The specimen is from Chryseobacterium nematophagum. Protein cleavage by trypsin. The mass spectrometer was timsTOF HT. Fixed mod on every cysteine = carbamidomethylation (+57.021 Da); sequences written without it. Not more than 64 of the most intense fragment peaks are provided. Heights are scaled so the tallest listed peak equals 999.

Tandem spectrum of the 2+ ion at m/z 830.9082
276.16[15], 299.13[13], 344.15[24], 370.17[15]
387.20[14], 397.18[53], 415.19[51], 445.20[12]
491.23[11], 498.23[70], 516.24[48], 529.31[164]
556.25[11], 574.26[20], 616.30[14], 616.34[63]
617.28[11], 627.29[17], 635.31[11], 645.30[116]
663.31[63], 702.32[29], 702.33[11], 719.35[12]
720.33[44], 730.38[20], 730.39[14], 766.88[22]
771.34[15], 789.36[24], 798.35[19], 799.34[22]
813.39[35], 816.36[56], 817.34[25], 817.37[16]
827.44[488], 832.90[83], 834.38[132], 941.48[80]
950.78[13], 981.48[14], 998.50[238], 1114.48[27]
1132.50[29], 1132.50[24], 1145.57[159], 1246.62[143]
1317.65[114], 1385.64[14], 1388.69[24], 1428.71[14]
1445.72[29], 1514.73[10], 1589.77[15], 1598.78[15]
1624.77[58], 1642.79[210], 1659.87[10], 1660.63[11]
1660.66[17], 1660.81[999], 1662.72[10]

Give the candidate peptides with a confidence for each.
AGSGAATFGNPNSPGVTR - very high, 99%

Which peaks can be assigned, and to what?
y2 at 276.16; y5 at 529.31; y6 at 616.34; y7 at 730.39; y8 at 827.44; y9 at 941.48; y10 at 998.50; y11 at 1145.57; y12 at 1246.62; y13 at 1317.65; y14 at 1388.69; y15 at 1445.72; y16^2+ at 766.88; y17 at 1589.77; b5 at 344.15; b6 at 415.19; b7 at 516.24; b8 at 663.31; b9 at 720.33; b10 at 834.38; b13 at 1132.50; b16 at 1385.64; y10-NH3 at 981.48; y16-H2O at 1514.73; b6-H2O at 397.18; b7-H2O at 498.23; b8-H2O at 645.30; b9-H2O at 702.32; b10-H2O at 816.36; b10-NH3 at 817.34; a6 at 387.20; a8 at 635.31; precursor at 1660.81; internal PNS at 299.13

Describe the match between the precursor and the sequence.
We calculate m/z 830.9055, so the error is +3.2 ppm.

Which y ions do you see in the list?
y2, y5, y6, y7, y8, y9, y10, y11, y12, y13, y14, y15, y16 and y17.